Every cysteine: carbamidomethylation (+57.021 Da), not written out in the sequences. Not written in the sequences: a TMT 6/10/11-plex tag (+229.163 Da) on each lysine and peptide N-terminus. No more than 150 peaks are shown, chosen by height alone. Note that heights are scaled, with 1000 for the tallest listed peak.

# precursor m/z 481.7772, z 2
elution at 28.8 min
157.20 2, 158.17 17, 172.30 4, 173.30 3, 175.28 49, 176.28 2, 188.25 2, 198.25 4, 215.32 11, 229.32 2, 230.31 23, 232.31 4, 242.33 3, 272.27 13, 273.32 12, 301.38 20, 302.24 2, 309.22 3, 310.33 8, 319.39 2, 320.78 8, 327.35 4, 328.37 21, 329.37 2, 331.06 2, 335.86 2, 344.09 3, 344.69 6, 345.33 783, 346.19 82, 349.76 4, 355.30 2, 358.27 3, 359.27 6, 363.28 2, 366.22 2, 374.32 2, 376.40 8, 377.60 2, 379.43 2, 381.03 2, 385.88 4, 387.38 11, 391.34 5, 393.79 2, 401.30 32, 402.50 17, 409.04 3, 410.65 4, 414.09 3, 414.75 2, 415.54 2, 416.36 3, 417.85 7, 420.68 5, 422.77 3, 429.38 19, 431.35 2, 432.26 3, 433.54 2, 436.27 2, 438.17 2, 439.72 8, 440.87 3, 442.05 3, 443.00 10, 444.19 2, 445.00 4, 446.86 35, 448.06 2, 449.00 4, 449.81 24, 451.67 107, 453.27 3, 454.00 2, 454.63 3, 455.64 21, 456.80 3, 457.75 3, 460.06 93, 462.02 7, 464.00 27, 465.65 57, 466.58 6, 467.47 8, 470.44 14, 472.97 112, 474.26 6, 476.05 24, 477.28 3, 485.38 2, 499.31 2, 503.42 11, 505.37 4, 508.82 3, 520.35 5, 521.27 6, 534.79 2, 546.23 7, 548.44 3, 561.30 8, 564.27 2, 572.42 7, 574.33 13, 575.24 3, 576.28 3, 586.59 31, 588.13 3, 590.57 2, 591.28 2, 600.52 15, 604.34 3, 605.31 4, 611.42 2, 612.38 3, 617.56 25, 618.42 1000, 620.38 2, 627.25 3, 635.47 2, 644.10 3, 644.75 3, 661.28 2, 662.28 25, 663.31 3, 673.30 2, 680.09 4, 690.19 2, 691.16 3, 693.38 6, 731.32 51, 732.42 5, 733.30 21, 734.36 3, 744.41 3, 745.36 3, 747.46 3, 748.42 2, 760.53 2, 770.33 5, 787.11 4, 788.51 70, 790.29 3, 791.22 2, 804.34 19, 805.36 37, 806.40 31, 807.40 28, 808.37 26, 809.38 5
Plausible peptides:
1. ATTDLGR: 0.99
Chemical formula: C37[13C]4H72N11[15N]O14 | Monoisotopic mass: 961.5395 Da | Matched intensity: 66% | Bond coverage: 5 of 6 | Taxon: Mus musculus | Observed mass: 961.540 Da
Fragment matches: 175.28: y1, 345.33: y3, 460.06: y4, 662.28: y6, 301.38: b1, 618.42: b4, 731.32: b5, 788.51: b6, 328.37: y3-NH3, 472.97: precursor-H2O²⁺, 663.31: y6 M+1, 732.42: b5 M+1

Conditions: Taxon: Mus musculus. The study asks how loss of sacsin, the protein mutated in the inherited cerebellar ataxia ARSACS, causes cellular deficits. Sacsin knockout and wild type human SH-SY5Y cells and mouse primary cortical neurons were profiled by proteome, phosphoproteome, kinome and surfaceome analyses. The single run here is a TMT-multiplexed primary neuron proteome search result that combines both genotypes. The proteins had been digested by trypsin. Dissociation method: CID. Expect fragment mass errors of up to 0.5 m/z.